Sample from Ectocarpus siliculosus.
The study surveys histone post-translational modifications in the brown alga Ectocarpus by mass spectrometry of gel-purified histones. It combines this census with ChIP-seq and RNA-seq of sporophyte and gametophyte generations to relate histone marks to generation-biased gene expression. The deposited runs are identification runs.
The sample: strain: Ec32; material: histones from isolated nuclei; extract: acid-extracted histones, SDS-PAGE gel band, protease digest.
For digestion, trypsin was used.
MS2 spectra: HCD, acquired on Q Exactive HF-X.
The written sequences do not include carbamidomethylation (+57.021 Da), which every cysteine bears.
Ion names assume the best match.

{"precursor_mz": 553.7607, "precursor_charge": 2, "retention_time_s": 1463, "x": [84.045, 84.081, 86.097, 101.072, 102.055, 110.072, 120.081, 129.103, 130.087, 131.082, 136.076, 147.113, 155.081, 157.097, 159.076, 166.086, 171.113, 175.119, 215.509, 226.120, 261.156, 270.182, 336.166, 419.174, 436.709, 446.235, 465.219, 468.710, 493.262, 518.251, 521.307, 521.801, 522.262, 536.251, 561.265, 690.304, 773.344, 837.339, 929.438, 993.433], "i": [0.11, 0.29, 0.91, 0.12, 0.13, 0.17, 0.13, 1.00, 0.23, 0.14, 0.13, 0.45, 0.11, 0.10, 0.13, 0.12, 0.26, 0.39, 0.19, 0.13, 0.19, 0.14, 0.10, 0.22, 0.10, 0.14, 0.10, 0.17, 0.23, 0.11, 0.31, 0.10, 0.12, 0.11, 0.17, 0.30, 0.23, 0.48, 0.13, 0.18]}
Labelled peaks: 147.113: y1 +K, 261.156: y2 +N, 446.235: y4 +NA, 561.265: y5 +D, 690.304: y6 +E, 837.339: y7 +M[+15.9949], 419.174: y7^2, 468.710: y8^2 +V, 993.433: y9 +G, 171.113: b2 +LG, 270.182: b3 +V, 129.103: y1-H2O, 130.087: y1-NH3, 773.344: y7-CH4SO, 436.709: y8-CH4SO^2, 929.438: y9-CH4SO, 157.097: GV internal, 84.045: imm. E-H2O, 84.081: imm. K-NH3, 86.097: imm. L/I, 102.055: imm. E
Rank 1: LGVM[+15.9949]EDNANK (99%)
Modifications: oxidation on M4
Calculated monoisotopic mass: 1105.5074 Da
Mass error: -0.5 ppm
Share of listed intensity explained: 67%
Bonds covered: 8 of 9
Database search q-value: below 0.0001
Source protein: Heat shock protein 90 (Hsp, D8LHY7)
Location: 482-491
Observed mass: 1105.507 Da
Order not shown by the fragments: N7-A8